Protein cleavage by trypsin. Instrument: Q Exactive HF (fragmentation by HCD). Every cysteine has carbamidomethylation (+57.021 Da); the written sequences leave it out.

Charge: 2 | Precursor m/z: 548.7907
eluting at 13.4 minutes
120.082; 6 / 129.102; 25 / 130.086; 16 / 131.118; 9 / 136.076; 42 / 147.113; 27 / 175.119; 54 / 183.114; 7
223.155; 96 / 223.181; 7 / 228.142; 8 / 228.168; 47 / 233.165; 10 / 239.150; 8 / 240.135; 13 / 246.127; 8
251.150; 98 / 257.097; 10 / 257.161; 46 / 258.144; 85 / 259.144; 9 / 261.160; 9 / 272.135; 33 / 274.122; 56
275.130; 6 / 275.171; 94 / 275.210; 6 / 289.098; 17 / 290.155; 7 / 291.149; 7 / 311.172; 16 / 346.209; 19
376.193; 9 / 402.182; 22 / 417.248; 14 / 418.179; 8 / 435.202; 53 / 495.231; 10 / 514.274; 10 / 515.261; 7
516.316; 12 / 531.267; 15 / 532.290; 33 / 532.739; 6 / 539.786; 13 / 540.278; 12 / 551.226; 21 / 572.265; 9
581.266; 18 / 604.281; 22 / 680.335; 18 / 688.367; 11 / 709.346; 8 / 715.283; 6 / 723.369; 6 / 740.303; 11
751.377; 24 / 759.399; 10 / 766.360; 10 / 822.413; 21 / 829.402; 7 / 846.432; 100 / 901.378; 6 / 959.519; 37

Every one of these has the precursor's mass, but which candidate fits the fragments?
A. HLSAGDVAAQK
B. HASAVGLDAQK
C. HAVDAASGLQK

Result: A, HLSAGDVAAQK.

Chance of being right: 0.99
Peak labels:
846.432 y9
251.150 b2
223.155 a2
275.171 y2
258.144 y2-NH3
257.161 y2-H2O
959.519 y10
147.113 y1
129.102 y1-H2O
751.377 b8
822.413 b9
346.209 y3
680.335 b7
581.266 b6
130.086 y1-NH3
417.248 y4
539.786 prec-H2O^2
516.316 y5
540.278 prec-NH3^2
688.367 y7
759.399 y8
376.193 b8^2
829.402 y9-NH3